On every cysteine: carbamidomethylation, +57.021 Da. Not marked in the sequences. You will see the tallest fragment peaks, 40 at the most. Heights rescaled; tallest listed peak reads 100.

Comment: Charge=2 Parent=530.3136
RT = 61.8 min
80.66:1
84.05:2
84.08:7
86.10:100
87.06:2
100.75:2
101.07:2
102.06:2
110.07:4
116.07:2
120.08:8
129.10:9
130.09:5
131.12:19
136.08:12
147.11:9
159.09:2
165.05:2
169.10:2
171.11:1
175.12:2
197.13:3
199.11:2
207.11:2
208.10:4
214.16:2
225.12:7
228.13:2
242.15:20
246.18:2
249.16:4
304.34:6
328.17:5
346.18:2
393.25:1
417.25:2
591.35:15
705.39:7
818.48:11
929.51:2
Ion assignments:
147.11	y(1)
246.18	y(2)
393.25	y(3)
591.35	y(5)
705.39	y(6)
818.48	y(7)
242.15	b(2)
129.10	y(1)-H2O
130.09	y(1)-NH3
929.51	y(8)-NH3
225.12	b(2)-NH3
214.16	a(2)
171.11	internal-PT-CO
199.11	internal-PT
228.13	internal-LN
328.17	internal-PTF-H2O
346.18	internal-PTF
84.05	Q-NH3 immonium
84.08	K-NH3 immonium
86.10	L/I immonium
87.06	N immonium
101.07	Q immonium
120.08	F immonium
Proposed sequence: IQLNPTFVK
Confidence: 99%
PTMs: none
Elemental formula: C50H82N12O13
Calculated mass: 1058.6124 Da
Mass error: +0.2 ppm
Bond coverage: 6 of 8
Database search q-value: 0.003
Residues the ladder does not order: I1-Q2, P5-T6

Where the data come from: The protein sample was treated with trypsin for digestion. Measurements were performed with Q Exactive as the instrument.